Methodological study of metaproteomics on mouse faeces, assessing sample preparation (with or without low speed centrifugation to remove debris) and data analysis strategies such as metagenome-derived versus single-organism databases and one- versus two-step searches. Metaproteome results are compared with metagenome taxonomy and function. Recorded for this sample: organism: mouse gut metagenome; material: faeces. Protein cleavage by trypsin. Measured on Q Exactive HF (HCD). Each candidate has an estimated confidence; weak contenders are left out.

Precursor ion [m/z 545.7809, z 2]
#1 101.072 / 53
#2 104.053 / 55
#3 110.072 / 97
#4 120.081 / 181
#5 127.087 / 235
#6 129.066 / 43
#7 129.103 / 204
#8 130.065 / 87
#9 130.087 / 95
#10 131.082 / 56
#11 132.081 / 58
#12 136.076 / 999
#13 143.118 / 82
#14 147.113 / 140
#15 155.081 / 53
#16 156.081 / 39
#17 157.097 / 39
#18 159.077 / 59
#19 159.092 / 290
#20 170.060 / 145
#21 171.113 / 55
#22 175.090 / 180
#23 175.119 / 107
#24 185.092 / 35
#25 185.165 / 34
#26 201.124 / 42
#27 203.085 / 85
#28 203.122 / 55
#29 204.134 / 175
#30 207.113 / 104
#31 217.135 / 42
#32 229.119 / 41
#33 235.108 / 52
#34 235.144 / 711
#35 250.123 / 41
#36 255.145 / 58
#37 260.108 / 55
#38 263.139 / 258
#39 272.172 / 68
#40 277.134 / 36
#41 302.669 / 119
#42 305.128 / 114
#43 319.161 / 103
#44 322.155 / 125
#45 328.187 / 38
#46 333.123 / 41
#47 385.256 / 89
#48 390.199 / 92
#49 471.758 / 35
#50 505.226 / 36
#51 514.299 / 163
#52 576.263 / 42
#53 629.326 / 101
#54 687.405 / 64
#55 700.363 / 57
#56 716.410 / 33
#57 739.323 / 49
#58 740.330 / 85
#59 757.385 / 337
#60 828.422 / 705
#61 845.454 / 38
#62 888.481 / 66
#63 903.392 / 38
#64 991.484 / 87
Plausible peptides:
1) VYAGADELPR 99%
Error: +1.6 ppm
Share of listed intensity explained: 51%
Bonds covered: 9 of 9
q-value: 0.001
Fragment assignments: 101.07 -> internal AG-CO | 129.07 -> internal AG | 136.08 -> imm(Y) | 175.12 -> y1+ | 207.11 -> internal YA-CO | 235.11 -> internal YA | 235.14 -> a2+ | 255.15 -> y2-NH3+ | 263.14 -> b2+ | 272.17 -> y2+ | 385.26 -> y3+ | 514.30 -> y4+ | 629.33 -> y5+ | 700.36 -> y6+ | 757.39 -> y7+ | 828.42 -> y8+ | 991.48 -> y9+